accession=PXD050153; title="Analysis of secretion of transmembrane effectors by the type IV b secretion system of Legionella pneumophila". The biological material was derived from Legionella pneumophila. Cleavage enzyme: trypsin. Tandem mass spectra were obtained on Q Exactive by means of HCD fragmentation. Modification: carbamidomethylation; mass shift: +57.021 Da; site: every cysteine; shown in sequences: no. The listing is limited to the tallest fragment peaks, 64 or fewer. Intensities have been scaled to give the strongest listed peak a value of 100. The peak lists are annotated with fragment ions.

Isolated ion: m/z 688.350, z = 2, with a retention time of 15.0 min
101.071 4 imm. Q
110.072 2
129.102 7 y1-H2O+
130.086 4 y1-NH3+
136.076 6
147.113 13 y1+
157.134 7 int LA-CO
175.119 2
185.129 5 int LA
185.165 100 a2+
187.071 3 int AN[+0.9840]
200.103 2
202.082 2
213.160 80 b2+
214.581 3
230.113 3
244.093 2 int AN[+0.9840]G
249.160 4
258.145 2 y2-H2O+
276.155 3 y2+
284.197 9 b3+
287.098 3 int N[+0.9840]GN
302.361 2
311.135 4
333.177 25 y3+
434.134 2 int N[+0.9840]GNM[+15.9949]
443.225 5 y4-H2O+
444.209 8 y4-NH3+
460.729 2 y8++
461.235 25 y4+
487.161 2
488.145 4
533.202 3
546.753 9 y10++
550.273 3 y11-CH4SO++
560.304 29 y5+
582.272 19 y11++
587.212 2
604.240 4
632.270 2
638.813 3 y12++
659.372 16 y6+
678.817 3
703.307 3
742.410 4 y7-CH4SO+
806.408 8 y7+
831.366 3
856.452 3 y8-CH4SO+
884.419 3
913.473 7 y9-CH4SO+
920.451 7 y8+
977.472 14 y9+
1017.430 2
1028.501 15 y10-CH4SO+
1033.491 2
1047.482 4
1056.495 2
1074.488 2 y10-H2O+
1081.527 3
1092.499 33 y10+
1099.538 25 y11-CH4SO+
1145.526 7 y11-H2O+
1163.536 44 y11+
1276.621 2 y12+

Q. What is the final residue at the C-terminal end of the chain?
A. Lysine, i.e. K.

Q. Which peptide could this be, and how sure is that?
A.
1) VLAN[+0.9840]GNM[+15.9949]VVQGEK, secure, 99%

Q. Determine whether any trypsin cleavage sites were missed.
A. None present.